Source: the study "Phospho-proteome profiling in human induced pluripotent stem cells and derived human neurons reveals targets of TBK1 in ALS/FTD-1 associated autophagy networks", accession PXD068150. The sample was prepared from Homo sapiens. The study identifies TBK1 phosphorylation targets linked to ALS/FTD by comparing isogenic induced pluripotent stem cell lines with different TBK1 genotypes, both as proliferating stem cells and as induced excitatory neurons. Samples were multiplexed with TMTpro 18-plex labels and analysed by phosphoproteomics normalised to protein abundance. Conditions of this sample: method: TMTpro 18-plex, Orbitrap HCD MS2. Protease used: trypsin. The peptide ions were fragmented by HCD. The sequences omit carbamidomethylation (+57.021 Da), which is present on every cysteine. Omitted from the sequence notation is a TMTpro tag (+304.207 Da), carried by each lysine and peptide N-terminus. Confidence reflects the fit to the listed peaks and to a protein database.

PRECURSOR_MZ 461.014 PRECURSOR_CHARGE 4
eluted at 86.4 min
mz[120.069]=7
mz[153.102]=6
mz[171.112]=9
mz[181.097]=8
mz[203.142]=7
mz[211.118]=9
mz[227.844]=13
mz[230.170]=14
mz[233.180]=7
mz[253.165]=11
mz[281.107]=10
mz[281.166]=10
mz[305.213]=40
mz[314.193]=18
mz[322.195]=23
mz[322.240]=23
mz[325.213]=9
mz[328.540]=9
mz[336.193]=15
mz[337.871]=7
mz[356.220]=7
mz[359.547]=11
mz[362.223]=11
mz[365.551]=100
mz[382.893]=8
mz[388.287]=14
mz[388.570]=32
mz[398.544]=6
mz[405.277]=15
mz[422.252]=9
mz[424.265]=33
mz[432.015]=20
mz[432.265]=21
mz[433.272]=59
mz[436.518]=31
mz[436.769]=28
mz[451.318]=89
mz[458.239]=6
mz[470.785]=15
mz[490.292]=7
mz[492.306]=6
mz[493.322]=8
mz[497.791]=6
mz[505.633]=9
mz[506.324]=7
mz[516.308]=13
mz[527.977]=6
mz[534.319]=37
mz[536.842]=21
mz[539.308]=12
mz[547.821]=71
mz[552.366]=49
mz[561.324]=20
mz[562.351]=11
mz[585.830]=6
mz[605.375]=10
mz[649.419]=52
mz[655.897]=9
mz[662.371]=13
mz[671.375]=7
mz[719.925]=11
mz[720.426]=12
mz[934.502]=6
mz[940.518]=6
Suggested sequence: QTHLRAT[Phospho]PTK
Conf.: very high, 99%
Formula: C65[13C]14H136N19[15N]4O24P | Matched intensity: 52% | Cleavages seen: 8 of 9 | From protein: Zinc finger protein 574 (ZNF574, Q6ZN55) | Neutral mass: 1840.027 Da
Marked peaks: 305.213 whole tag | 314.193 b5 3+ | 325.213 y3 2+ | 336.193 b3 2+ | 337.871 b6 3+ | 405.277 a1 | 433.272 b1 | 436.518 precursor-H3PO4 4+ | 436.769 precursor-H3PO4 4+ M+1 | 451.318 y1 | 470.785 b5 2+ | 497.791 b6-NH3 2+ | 506.324 a2 | 516.308 b2-H2O | 534.319 b2 | 536.842 y7-H3PO4 2+ | 547.821 b7-H3PO4 2+ | 552.366 y2 | 585.830 y7 2+ | 605.375 y8-H3PO4 2+ | 649.419 y3 | 655.897 y9-H3PO4 2+ | 671.375 b3